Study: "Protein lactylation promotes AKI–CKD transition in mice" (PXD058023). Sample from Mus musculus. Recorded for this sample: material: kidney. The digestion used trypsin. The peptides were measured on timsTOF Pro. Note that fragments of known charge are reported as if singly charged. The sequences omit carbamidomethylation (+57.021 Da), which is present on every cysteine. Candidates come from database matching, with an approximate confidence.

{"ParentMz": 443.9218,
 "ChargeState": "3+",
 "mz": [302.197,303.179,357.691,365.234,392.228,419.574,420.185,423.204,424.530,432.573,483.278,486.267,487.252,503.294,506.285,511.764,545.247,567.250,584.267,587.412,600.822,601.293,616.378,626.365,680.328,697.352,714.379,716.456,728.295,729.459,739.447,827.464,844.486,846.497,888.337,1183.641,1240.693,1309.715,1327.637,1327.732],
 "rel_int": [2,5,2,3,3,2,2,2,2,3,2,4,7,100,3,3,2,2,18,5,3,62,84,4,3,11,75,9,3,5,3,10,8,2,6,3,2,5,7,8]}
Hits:
1. KATADNLIK(+72.02)QR | 75%
2. anything else | 25%
Observed mass: 1328.744 Da
Ions assigned:
303.18: y2
357.69: b7 2+
365.23: y5 2+
486.27: y3-NH3
487.25: b5
503.29: y3
506.29: y8-H2O 2+
584.27: b6-NH3
601.29: b6
616.38: y4
697.35: b7-NH3
714.38: b7
729.46: y5
827.46: b8
1183.64: y10-H2O